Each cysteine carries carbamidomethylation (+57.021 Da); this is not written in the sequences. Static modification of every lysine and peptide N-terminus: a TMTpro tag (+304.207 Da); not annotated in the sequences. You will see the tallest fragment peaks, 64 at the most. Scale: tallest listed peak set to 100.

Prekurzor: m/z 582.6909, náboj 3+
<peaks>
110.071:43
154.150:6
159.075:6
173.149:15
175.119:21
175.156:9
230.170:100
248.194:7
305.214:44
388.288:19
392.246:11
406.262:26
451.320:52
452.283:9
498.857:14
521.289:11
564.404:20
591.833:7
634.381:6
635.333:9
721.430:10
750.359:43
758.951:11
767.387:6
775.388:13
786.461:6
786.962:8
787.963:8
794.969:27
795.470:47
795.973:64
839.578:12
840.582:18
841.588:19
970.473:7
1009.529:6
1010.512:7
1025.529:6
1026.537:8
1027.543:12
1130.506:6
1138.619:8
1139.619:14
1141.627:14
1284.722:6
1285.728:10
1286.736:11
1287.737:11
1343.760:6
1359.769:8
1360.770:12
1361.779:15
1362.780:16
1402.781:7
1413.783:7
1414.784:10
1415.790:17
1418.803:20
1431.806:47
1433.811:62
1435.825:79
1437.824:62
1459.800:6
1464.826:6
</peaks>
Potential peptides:
  SENDKLK (90%)
Mods: only the fixed ones | Elemental formula: C58[13C]21H135N13[15N]6O23 | Mass error: +0.2 ppm | Share of listed intensity explained: 17% | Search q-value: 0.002 | Neutral mass: 1745.051 Da | Order not fixed by the main ion series: none
Marked peaks: 305.214 is whole tag, 392.246 is b(1), 451.320 is y(1), 498.857 is y(3)++, 521.289 is b(2), 564.404 is y(2), 591.833 is b(5)++, 635.333 is b(3), 750.359 is b(4)

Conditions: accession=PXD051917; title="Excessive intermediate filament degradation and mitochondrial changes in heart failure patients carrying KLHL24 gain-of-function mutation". Species sampled: Homo sapiens. Protein digestion was performed with trypsin. For these measurements the instrument was Orbitrap Exploris 480 and fragmentation was done by HCD.